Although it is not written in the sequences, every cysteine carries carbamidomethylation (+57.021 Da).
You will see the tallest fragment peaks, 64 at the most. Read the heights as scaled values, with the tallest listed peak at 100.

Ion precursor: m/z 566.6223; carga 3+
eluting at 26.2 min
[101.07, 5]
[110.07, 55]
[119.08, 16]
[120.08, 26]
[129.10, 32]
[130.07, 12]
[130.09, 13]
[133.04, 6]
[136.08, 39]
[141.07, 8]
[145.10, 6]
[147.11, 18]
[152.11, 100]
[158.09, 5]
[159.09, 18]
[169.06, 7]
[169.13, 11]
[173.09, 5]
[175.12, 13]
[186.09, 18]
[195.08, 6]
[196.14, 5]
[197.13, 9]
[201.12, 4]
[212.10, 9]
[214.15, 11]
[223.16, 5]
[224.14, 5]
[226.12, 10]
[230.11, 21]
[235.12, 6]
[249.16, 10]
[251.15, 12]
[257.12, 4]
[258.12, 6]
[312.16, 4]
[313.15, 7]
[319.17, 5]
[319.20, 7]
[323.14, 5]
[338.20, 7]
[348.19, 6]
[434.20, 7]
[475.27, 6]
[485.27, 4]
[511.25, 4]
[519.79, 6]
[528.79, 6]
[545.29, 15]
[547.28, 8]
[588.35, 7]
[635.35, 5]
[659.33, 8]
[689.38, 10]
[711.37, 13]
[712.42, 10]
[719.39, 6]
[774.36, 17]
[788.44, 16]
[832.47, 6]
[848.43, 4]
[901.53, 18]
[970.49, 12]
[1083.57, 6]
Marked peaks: 147.11 [y1]; 545.29 [y5]; 659.33 [y6]; 774.36 [y7]; 970.49 [y8]; 1083.57 [y9]; 186.09 [b2]; 257.12 [b3]; 129.10 [y1-H2O]; 130.09 [y1-NH3]; 201.12 [y2-NH3]; 169.06 [b2-NH3]; 158.09 [a2]; 159.09 [imm. W]
Peptide matches:
1) ANATAWLK(cr)DNPETAK	firm, 99%
Monoisotopic mass: 1696.8420 Da; Cleavages seen: 8 of 14; Organism: Escherichia coli; Measured neutral mass: 1696.845 Da
Likely interfering peptide: QLLHLMIHSLYSNK, charge 3, m/z 566.31; its peaks: 348.19 [y3]; 511.25 [y4]; 711.37 [y6]; 848.43 [y7]

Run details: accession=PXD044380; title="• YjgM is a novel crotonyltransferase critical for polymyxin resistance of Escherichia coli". Derived from Escherichia coli. Sample details: material: whole-cell protein; genotype: wild type; extract: crotonyl-lysine peptide enrichment. Peptides were produced with trypsin as the protease. Instrument: Q Exactive, HCD.